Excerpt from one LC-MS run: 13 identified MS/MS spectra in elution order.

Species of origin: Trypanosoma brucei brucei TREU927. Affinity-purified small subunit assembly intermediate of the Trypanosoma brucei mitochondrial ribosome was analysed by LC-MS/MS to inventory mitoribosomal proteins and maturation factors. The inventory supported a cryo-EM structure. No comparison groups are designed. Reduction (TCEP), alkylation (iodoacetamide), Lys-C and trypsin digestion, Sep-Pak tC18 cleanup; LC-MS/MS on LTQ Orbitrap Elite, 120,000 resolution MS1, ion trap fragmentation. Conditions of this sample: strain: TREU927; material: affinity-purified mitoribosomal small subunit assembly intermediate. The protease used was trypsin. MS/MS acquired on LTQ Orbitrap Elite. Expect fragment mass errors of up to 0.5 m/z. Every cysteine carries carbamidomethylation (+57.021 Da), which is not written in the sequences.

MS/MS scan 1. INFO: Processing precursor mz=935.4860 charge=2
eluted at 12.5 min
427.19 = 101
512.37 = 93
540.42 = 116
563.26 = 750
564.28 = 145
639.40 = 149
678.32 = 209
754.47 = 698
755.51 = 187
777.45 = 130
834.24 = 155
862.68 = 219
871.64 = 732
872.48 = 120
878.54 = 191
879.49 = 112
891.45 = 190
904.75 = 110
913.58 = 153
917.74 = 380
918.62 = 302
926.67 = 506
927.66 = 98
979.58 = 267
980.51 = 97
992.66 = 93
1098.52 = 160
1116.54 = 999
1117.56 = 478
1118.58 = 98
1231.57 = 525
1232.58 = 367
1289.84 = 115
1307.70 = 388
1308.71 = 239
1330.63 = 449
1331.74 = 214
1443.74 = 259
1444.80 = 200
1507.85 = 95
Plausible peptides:
  KGQIIVDHTTVDAETSR, 0.99
PTMs: none; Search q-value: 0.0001; Protein match: Dehydrogenase-like protein (Tb03.27F10.410, Q57WY0); Observed mass: 1868.957 Da; Order taken from the database: G2-I4, A13-E14, T15-R17
Fragment ions: 563.26 y5; 678.32 y6; 777.45 y7; 878.54 y8; 979.58 y9; 1116.54 y10; 1231.57 y11; 1330.63 y12; 1443.74 y13; 871.64 y16^2; 427.19 b4; 540.42 b5; 639.40 b6; 754.47 b7; 891.45 b8; 992.66 b9; 1307.70 b12; 1507.85 b14; 1098.52 y10-H2O; 862.68 y16-H2O^2; 512.37 a5; 926.67 parent-H2O^2; 564.28 y5 isotope; 755.51 b7 isotope; 879.49 y8 isotope; 980.51 y9 isotope; 1117.56 y10 isotope; 1232.58 y11 isotope; 1308.71 b12 isotope; 1331.74 y12 isotope; 1444.80 y13 isotope

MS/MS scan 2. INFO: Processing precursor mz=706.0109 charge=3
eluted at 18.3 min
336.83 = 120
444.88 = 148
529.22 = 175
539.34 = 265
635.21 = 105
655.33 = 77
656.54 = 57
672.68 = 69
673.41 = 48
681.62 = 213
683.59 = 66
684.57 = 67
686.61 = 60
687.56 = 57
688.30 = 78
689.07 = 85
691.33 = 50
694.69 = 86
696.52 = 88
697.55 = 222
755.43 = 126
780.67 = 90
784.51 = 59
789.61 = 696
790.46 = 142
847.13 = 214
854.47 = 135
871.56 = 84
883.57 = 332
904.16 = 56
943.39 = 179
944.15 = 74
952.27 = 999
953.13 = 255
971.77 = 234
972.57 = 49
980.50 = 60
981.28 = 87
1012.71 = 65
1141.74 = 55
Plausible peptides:
  GRPLDSEVMNESEGNGLRR, 0.90
PTMs: none; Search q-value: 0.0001; Protein match: Uncharacterized protein (Tb10.26.0050, Q389F9); Observed mass: 2115.011 Da; Order taken from the database: G1-R2, P3-L4, S6-E7, M9-E11, S12-E13, G14-R18
Fragment ions: 336.83 y6^2; 444.88 y8^2; 681.62 y12^2; 789.61 y14^2; 847.13 y15^2; 952.27 y17^2; 635.21 y17^3; 539.34 b5; 755.43 b7; 854.47 b8; 971.77 b18^2; 655.33 y6-NH3; 784.51 y7-NH3; 871.56 y8-NH3

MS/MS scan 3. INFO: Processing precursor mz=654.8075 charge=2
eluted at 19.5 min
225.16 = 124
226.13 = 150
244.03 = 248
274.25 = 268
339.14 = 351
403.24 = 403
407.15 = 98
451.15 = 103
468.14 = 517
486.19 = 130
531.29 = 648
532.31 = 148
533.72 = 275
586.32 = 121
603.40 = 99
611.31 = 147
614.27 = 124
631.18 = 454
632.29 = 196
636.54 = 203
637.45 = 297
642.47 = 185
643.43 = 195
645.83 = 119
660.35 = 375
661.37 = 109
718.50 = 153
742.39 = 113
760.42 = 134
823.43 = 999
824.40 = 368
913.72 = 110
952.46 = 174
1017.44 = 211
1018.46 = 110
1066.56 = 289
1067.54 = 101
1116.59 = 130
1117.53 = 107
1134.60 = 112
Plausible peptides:
  ELNEYEQEVR, 0.99
PTMs: none; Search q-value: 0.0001; Protein match: C2 domain-containing protein (Tb04.29M18.770, Q583I5); Observed mass: 1307.600 Da; Order taken from the database: E1-L2
Fragment ions: 274.25 y2; 403.24 y3; 531.29 y4; 660.35 y5; 823.43 y6; 952.46 y7; 1066.56 y8; 533.72 y8^2; 486.19 b4; 1134.60 b9; 225.16 b2-H2O; 226.13 b2-NH3; 339.14 b3-H2O; 468.14 b4-H2O; 760.42 b6-H2O; 1017.44 b8-H2O; 1116.59 b9-H2O; 645.83 parent-H2O^2; 532.31 y4 isotope; 661.37 y5 isotope; 824.40 y6 isotope; 1067.54 y8 isotope

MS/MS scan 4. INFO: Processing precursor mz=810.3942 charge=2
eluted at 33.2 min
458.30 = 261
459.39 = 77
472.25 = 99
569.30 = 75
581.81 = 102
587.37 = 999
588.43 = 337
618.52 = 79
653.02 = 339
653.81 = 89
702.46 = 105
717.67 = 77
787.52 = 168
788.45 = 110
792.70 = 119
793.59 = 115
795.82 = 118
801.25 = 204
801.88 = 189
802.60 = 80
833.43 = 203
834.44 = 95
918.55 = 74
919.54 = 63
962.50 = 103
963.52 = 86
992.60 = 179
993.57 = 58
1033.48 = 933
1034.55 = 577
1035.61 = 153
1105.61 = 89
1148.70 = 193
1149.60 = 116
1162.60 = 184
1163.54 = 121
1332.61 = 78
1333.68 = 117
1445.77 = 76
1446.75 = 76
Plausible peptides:
  VSERWEMDEVAIR, 0.99
PTMs: none; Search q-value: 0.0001; Protein match: Phosphotyrosine protein phosphatase I domain-containing protein (Tb09.160.2100, Q38FI3); Observed mass: 1618.774 Da; Order taken from the database: V1-S2, V10-A11
Fragment ions: 458.30 y4; 587.37 y5; 702.46 y6; 833.43 y7; 962.50 y8; 1148.70 y9; 653.02 y10^2; 717.67 y11^2; 472.25 b4; 787.52 b6; 918.55 b7; 1033.48 b8; 1162.60 b9; 581.81 b9^2; 1332.61 b11; 1445.77 b12; 569.30 y5-H2O; 801.25 parent-H2O^2; 459.39 y4 isotope; 588.43 y5 isotope; 788.45 b6 isotope; 834.44 y7 isotope; 1034.55 b8 isotope; 1149.60 y9 isotope; 1163.54 b9 isotope; 1446.75 b12 isotope

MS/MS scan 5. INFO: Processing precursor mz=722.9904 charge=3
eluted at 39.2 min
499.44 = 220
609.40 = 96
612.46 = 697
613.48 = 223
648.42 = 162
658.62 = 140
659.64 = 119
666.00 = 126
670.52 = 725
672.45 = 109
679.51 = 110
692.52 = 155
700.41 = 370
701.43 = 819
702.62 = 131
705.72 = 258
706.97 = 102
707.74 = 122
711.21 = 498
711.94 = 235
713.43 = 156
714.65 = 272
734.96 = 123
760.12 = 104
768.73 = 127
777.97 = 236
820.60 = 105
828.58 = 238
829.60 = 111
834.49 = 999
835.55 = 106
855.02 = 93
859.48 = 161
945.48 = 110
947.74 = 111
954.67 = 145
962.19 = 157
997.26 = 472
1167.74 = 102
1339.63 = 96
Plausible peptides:
  HEMMQYEENFQSPELVR, 0.90
PTMs: none; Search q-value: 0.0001; Protein match: Large ribosomal subunit protein mL46 (Tb07.26A24.460, Q57X87); Observed mass: 2165.949 Da; Order taken from the database: H1-F10, P13-L15
Fragment ions: 700.41 y6; 828.58 y7; 1339.63 b10; 670.52 b10^2; 777.97 b12^2; 947.74 b15^2; 997.26 b16^2; 499.44 y4-NH3; 829.60 y7 isotope

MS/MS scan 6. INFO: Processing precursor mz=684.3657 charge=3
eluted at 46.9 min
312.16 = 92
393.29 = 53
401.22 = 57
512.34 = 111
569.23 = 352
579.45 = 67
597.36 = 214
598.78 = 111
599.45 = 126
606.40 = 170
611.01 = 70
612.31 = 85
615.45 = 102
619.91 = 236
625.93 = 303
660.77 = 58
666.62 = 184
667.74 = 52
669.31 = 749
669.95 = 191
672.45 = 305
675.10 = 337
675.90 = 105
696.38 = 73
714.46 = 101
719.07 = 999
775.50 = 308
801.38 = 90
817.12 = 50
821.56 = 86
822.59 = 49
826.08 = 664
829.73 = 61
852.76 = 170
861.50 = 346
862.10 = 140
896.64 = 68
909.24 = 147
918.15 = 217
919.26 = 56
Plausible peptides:
  DTLATLVSLNPNNTSHVVR, 0.99
PTMs: none; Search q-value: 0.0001; Protein match: Pentacotripeptide-repeat region of PRORP domain-containing protein (Tb03.26J7.930, Q580I7); Observed mass: 2050.075 Da; Order taken from the database: D1-T2, P11-T14, S15-R19
Fragment ions: 597.36 y5; 512.34 y9^2; 569.23 y10^2; 625.93 y11^2; 669.31 y12^2; 719.07 y13^2; 775.50 y14^2; 826.08 y15^2; 861.50 y16^2; 918.15 y17^2; 401.22 b4; 615.45 b6; 714.46 b7; 801.38 b8; 579.45 y5-H2O; 817.12 y15-H2O^2; 909.24 y17-H2O^2; 312.16 b3-H2O; 696.38 b7-H2O; 896.64 b9-H2O

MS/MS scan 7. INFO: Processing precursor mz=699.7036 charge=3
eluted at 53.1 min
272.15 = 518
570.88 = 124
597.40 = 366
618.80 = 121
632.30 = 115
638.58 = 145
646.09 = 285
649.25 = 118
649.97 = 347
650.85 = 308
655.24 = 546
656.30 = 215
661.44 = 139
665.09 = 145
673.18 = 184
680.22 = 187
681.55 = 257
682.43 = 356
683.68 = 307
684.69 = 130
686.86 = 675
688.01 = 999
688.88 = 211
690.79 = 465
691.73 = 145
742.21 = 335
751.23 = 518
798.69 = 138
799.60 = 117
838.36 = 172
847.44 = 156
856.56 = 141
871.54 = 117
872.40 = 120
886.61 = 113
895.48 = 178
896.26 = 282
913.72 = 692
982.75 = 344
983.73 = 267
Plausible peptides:
  DPRPLYLDLQSTTPLDPR, 0.90
PTMs: none; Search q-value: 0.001; Protein match: cysteine desulfurase (Tb11.55.0013, Q386Y7); Observed mass: 2096.089 Da; Order taken from the database: P2-Q10, P14-D16, P17-R18
Fragment ions: 272.15 y2; 597.40 y5; 886.61 y8; 661.44 y17^3; 649.97 b11^2; 751.23 b13^2; 913.72 b16^2; 838.36 b7-NH3; 742.21 b6 or b13-H2O^2

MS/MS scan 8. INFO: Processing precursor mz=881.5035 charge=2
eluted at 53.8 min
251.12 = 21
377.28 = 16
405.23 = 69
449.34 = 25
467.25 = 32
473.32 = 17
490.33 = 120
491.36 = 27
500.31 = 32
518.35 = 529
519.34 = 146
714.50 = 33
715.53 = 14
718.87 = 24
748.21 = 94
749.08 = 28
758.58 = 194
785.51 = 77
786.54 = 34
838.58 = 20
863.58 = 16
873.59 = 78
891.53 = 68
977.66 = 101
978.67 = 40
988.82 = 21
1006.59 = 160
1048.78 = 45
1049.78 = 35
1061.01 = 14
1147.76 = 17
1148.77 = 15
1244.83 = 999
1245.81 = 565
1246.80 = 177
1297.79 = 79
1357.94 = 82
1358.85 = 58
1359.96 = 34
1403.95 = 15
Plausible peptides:
  GPLHLPVAPYASLASLR, 0.90
PTMs: none; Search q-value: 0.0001; Protein match: Uncharacterized protein (Tb05.6E7.450, Q57UA2); Observed mass: 1760.992 Da; Order taken from the database: G1-L3, P9-R17
Fragment ions: 977.66 y9; 1048.78 y10; 1147.76 y11; 1244.83 y12; 1357.94 y13; 748.21 y14^2; 405.23 b4; 518.35 b5; 714.50 b7; 785.51 b8; 863.58 y8-NH3; 500.31 b5-H2O; 377.28 a4; 490.33 a5; 519.34 b5 isotope; 715.53 b7 isotope; 786.54 b8 isotope; 978.67 y9 isotope; 1049.78 y10 isotope; 1148.77 y11 isotope; 1245.81 y12 isotope; 1358.85 y13 isotope

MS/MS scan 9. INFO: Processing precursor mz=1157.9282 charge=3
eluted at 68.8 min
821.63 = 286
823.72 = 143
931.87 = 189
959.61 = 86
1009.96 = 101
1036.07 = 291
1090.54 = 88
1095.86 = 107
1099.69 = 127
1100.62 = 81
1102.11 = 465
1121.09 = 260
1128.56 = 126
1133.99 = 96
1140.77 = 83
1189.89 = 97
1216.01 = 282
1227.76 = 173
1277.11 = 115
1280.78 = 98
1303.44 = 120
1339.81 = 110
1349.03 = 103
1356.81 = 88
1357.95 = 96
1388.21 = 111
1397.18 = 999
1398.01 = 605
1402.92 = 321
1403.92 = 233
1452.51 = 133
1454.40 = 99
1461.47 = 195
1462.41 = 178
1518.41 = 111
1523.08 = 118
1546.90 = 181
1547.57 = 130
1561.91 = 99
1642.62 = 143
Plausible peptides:
  IGPIGLEPHQFNVPAELGFVEQYDNLQYKR, 0.90
PTMs: none; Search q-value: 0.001; Protein match: Uncharacterized protein (Tb11.47.0024, Q387C7); Observed mass: 3470.763 Da; Order taken from the database: I1-L6, P8-Q10, N12-V13, P14-V20, Y23-D24, N25-R30
Fragment ions: 821.63 y6; 1099.69 y8; 1227.76 y9; 1356.81 y10; 1216.01 y20^2; 1397.18 y23^2; 931.87 y23^3; 1461.47 y24^2; 1189.89 b11; 1402.92 b13; 1452.51 y24-H2O^2; 1642.62 y28-H2O^2; 1100.62 y8 isotope; 1403.92 b13 isotope

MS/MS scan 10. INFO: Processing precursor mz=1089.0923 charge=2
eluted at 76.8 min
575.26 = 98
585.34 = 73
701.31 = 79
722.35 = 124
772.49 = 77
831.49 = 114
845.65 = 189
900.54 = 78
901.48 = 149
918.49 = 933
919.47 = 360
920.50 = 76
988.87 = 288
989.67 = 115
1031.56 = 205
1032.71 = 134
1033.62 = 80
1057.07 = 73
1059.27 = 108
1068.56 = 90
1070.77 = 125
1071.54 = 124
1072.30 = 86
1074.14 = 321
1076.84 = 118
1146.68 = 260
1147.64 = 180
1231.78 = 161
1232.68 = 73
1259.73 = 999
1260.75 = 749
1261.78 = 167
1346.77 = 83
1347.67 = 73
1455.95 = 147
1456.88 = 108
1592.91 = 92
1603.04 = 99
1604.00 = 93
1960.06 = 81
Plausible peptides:
  LRWEFVTTLLPVFGGNEAK, 0.99
PTMs: none; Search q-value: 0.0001; Protein match: Uncharacterized protein (Tb08.5H5.480, Q57UJ2); Observed mass: 2176.170 Da; Order taken from the database: L1-E4, F5-V6, T7-L9, P11-V12, G14-E17, A18-K19
Fragment ions: 575.26 y6; 722.35 y7; 918.49 y9; 1031.56 y10; 1346.77 y13; 1592.91 y15; 585.34 b4; 831.49 b6; 1146.68 b9; 1259.73 b10; 1455.95 b12; 1603.04 b13; 1960.06 b17; 900.54 y9-H2O; 901.48 y9-NH3; 1231.78 a10; 919.47 y9 isotope; 1147.64 b9 isotope; 1260.75 b10 isotope; 1347.67 y13 isotope; 1456.88 b12 isotope; 1604.00 b13 isotope

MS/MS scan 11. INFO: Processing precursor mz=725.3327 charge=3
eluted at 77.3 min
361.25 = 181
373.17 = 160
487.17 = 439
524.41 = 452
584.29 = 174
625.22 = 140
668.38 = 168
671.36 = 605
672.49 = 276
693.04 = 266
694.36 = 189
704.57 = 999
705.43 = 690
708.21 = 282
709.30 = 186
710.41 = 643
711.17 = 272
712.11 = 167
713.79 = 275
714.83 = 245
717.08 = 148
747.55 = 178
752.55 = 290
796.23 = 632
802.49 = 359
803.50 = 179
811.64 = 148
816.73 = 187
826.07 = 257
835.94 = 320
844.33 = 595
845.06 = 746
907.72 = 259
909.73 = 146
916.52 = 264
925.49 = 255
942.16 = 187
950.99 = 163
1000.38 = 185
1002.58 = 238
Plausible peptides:
  AWDNPPPFGEFNMFYSVR, 0.99
PTMs: none; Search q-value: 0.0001; Protein match: Large ribosomal subunit protein uL3m (Tb03.5L5.850, Q580R4); Observed mass: 2172.976 Da; Order taken from the database: A1-D3, P7-F8, G9-F11
Fragment ions: 361.25 y3; 524.41 y4; 671.36 y5; 802.49 y6; 916.52 y7; 625.22 y10^2; 747.55 y12^2; 796.23 y13^2; 844.33 y14^2; 373.17 b3; 487.17 b4; 584.29 b5; 925.49 b8; 752.55 b13^2; 826.07 b14^2; 907.72 b15^2; 950.99 b16^2; 1000.38 b17^2; 942.16 b16-H2O^2; 672.49 y5 isotope; 803.50 y6 isotope

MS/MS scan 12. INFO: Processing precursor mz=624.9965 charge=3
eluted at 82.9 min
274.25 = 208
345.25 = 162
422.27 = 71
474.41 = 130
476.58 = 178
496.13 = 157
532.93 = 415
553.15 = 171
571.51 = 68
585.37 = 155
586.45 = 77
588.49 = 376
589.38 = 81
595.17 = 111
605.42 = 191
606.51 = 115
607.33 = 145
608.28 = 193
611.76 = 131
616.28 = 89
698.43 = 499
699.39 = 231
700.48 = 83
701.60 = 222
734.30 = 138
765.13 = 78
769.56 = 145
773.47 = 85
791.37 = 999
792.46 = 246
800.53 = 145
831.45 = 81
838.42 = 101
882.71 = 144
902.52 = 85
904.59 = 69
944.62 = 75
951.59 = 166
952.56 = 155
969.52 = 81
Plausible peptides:
  AADDVLIALSIGEMEAVR, 0.99
PTMs: none; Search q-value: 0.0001; Protein match: Uncharacterized protein (Tb04.3I12.420, Q583E6); Observed mass: 1871.968 Da; Order taken from the database: A1-V5, V17-R18
Fragment ions: 274.25 y2; 345.25 y3; 474.41 y4; 605.42 y5; 734.30 y6; 791.37 y7; 904.59 y8; 553.15 y10^2; 588.49 y11^2; 701.60 y13^2; 585.37 b6; 698.43 b7; 769.56 b8; 882.71 b9; 969.52 b10; 765.13 b15^2; 800.53 b16^2; 773.47 y7-H2O; 951.59 b10-H2O; 476.58 b10-H2O^2; 532.93 b11-H2O^2; 586.45 b6 isotope; 699.39 b7 isotope; 792.46 y7 isotope

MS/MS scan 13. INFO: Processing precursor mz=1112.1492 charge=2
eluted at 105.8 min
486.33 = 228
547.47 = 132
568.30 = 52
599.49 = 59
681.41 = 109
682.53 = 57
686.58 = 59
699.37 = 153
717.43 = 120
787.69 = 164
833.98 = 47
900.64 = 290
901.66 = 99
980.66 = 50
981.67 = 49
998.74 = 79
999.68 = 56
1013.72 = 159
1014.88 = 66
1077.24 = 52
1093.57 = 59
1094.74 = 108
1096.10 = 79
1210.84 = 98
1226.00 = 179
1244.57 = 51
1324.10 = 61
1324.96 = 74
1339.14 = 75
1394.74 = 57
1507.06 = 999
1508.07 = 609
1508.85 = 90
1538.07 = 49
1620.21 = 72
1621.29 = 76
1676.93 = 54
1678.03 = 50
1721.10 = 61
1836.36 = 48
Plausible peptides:
  TASQSELPALLVILTSLPELK, 0.99
PTMs: none; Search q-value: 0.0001; Protein match: Mitochondrial RNA binding complex 1 subunit (27H14.10, Q585T1); Observed mass: 2222.284 Da; Order taken from the database: T1-Q4, S5-E6, P8-A9, L11-V12, P18-K21
Fragment ions: 486.33 y4; 599.49 y5; 686.58 y6; 787.69 y7; 900.64 y8; 1013.72 y9; 1226.00 y11; 1339.14 y12; 1507.06 y14; 1620.21 y15; 1836.36 y17; 717.43 b7; 998.74 b10; 1210.84 b12; 1324.10 b13; 1538.07 b15; 699.37 b7-H2O; 980.66 b10-H2O; 1093.57 b11-H2O; 1721.10 b17-NH3; 1094.74 b11-NH3 or y10-H2O; 901.66 y8 isotope; 999.68 b10 isotope; 1014.88 y9 isotope; 1508.07 y14 isotope; 1621.29 y15 isotope